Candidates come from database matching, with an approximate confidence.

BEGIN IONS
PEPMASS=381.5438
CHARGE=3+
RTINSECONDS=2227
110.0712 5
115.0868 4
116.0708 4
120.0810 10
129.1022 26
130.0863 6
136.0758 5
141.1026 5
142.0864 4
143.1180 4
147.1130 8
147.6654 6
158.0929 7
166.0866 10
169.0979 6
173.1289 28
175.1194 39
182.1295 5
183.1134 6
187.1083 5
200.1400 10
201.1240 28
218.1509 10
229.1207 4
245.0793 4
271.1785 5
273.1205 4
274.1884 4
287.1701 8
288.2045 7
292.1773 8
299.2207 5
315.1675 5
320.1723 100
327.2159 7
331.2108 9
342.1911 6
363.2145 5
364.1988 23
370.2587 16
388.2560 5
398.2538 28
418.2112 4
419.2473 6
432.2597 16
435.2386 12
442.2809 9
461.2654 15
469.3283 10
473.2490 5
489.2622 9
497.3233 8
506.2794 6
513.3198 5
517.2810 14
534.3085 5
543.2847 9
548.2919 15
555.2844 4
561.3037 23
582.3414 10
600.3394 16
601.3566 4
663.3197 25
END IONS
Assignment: DLAKDPATGVR [firm]
Molecular formula: C48H83N15O17; Explained intensity: 20%; Bond coverage: 6 of 10; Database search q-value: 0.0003; Source protein: D-amino-acid oxidase (dao, P9WP27); Protein positions: 75-85; Protein's organism: Mycobacterium tuberculosis
Annotated peaks:
175.12 y1 +R
274.19 y2 +V
331.21 y3 +G
432.26 y4 +T
600.34 y6 +PA
229.12 b2 +DL
543.28 b5 +AKD
158.09 y1-NH3
582.34 y6-H2O
201.12 a2

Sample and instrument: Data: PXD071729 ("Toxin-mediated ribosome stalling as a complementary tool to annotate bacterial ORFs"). Species sampled: Mycobacterium tuberculosis H37Rv. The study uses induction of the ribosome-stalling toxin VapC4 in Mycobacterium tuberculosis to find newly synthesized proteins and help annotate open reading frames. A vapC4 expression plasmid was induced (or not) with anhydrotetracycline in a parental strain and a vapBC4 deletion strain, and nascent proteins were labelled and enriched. The proteins had been digested by trypsin. Acquisition instrument: Orbitrap Eclipse.